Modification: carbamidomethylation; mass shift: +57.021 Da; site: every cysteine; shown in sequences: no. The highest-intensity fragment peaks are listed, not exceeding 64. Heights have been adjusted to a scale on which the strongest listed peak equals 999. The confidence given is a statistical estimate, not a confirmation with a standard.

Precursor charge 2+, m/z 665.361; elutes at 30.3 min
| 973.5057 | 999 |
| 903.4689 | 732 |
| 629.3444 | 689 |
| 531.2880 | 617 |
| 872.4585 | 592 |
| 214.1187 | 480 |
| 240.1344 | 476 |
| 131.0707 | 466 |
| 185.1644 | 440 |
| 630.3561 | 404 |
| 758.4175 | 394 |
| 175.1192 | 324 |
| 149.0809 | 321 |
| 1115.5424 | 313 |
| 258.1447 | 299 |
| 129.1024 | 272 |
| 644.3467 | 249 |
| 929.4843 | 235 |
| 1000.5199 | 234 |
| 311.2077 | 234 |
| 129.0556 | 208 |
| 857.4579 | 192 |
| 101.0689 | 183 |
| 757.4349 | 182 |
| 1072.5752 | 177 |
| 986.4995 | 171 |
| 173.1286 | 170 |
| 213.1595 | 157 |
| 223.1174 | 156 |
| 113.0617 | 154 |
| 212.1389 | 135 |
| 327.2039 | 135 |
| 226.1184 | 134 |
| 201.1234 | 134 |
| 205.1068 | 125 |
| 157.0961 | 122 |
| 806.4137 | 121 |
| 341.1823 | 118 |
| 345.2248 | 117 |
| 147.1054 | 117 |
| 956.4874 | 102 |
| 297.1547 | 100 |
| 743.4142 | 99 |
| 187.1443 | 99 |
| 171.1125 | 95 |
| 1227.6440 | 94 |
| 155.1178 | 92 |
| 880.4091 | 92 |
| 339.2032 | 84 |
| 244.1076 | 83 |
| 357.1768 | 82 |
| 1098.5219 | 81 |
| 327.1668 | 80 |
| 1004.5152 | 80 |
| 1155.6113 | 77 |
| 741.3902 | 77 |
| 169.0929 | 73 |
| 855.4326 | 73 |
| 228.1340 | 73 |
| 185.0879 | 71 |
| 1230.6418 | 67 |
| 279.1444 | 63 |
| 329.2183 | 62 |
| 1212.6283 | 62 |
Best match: VGTVTNQVGEAVR
How sure: 99%
Calculated monoisotopic mass: 1328.7048 Da
Bond coverage: 10 of 12
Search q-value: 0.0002
Observed mass: 1328.707 Da
Annotation: 175.12: y1, 345.22: y3, 531.29: y5, 630.36: y6, 758.42: y7, 872.46: y8, 973.51: y9, 1072.58: y10, 1230.64: y12, 157.10: b2, 258.14: b3, 741.39: y7-NH3, 855.43: y8-NH3, 956.49: y9-NH3, 1212.63: y12-H2O, 240.13: b3-H2O, 339.20: b4-H2O, 129.10: a2, 357.18: VGEA internal

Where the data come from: The study examines the role of acylamino acid-releasing enzymes (AARE), proteases acting on oxidized proteins, in plant ageing in the moss Physcomitrella and in Arabidopsis. Proteomics here covers immunoprecipitations of Citrine-tagged PpAARE isoforms from Physcomitrella protonema to identify the tagged protein and its interaction partners, including other AARE isoforms. Recorded for this sample: organism: Physcomitrella patens. The proteins had been digested by trypsin. Source instrument: Q Exactive.